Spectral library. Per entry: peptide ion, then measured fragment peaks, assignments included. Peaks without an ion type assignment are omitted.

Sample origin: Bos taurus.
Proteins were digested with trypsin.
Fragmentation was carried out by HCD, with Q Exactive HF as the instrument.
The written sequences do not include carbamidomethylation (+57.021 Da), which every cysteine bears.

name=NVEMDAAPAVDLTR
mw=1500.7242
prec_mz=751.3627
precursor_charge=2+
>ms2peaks
771.434: 10000 y7
186.124: 7562 a2
214.119: 5318 b2
1288.618: 4716 y12
1159.573: 4165 y11
1028.536: 4138 y10
913.513: 3642 y9
842.472: 3028 y8
343.161: 2585 b3
175.119: 2272 y1
389.253: 1564 y3
169.098: 1301 int(AP)
141.101: 863 int(AP-CO)
383.192: 518 int(PAVD)
240.136: 505 int(AAP)
//
ID confidence: fairly high, 90%

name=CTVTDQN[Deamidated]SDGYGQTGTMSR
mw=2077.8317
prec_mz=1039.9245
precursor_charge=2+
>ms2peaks
1057.470: 10000 y10
262.086: 9809 b2
343.144: 9714 b3-H2O
244.075: 9237 b2-H2O
1374.554: 8760 y13
837.388: 8389 y8
1259.530: 7503 y12
1718.702: 7245 y16
1172.496: 5654 y11
652.307: 5340 y6
361.156: 4750 b3
1617.641: 4711 y15
1502.622: 4318 y14
234.091: 4155 a2
551.258: 3558 y5
1486.592: 2977 y14-NH3 isotope
462.201: 2705 b4
393.188: 2403 y3
1485.593: 2378 y14-NH3
175.119: 2326 y1
1000.451: 2210 y9
559.219: 2048 b5-H2O
201.124: 2023 int(TV)
262.149: 1766 y2
444.197: 1682 b4-H2O
1700.672: 1401 y16-H2O
1484.599: 1364 y14-H2O
780.366: 1337 y7
1356.563: 1181 y13-H2O
577.227: 1103 b5
494.239: 1092 y4
333.159: 927 a3
687.269: 901 b6-H2O
//
ID confidence: high, 99%